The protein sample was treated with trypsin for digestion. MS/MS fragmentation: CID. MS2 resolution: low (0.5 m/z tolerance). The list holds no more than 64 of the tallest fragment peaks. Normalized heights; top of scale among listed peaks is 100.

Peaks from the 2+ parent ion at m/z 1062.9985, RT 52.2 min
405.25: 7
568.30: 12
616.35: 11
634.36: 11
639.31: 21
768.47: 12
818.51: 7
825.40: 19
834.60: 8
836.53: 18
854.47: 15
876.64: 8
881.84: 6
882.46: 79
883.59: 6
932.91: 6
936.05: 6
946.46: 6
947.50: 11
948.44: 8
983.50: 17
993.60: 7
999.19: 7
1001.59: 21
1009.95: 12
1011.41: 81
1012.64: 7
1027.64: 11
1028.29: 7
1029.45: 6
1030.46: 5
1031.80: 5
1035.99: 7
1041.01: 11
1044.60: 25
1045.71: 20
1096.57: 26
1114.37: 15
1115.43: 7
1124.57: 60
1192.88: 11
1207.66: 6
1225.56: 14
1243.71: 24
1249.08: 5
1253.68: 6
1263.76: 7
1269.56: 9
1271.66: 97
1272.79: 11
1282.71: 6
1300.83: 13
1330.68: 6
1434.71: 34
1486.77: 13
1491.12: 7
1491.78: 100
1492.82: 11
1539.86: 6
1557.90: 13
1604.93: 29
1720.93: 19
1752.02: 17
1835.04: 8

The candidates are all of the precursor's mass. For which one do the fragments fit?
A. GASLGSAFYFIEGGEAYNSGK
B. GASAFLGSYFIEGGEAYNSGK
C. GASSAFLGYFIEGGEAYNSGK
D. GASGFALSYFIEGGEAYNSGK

Result: C, GASSAFLGYFIEGGEAYNSGK. Matches among the b and y ions: 20 for A, 20 for B, 25 for C and 20 for D.

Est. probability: 0.99
Assigned peaks:
405.25 → y4
568.30 → y5
616.35 → b7-H2O
634.36 → b7
639.31 → y6
768.47 → y7
825.40 → y8
836.53 → b9-H2O
854.47 → b9
876.64 → y16++
882.46 → y9
883.59 → y9 isotope
946.46 → y18-H2O++
983.50 → b10-H2O
993.60 → y10-H2O
999.19 → y19++
1001.59 → b10
1011.41 → y10
1096.57 → b11-H2O
1124.57 → y11
1225.56 → b12-H2O
1243.71 → b12
1253.68 → y12-H2O
1271.66 → y12
1272.79 → y12 isotope
1282.71 → b13-H2O
1300.83 → b13
1434.71 → y13
1486.77 → b15
1491.78 → y14
1492.82 → y14 isotope
1539.86 → b16-H2O
1557.90 → b16
1604.93 → y15
1720.93 → b17
1752.02 → y16